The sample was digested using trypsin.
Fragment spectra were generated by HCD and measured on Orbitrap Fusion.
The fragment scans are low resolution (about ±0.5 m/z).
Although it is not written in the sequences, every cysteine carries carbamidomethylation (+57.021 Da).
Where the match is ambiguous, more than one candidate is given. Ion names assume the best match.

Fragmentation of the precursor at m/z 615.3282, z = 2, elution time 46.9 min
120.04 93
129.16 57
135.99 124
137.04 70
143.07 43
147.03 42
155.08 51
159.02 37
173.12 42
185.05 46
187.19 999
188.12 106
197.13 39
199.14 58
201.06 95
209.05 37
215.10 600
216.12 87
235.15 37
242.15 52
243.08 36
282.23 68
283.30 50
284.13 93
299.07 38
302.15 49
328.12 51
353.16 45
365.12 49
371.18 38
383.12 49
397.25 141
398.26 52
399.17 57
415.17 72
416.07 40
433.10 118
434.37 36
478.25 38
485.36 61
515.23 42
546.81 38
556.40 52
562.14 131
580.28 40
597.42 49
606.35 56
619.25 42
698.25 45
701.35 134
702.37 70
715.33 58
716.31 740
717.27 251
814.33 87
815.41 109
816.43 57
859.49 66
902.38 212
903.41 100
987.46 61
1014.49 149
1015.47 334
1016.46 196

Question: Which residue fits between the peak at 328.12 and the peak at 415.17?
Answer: Measured gap 87.05 versus residue mass 87.03: a match to serine (S).

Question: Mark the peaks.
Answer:
187.19  a2
716.31  y6
215.10  b2
1015.47  y9
717.27  y6 isotope
902.38  y8
1016.46  y9 isotope
397.25  b4-H2O
562.14  y4
135.99  immonium Y
815.41  y7
903.41  y8 isotope
284.13  y2
415.17  b4
816.43  y7 isotope
399.17  y3
606.35  precursor-H2O 2+
398.26  b4-H2O isotope
328.12  b3
155.08  y1
698.25  y6-H2O
619.25  y5
197.13  b2-H2O

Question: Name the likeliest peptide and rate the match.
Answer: TLLSVPGYDEK[+8.0142]
Estimated probability: 99%
Not ruled out: none

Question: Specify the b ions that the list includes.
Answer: b2, b3 and b4.

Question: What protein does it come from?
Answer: Valine--tRNA ligase, mitochondrial (VAS1, P07806), residues 345 to 355.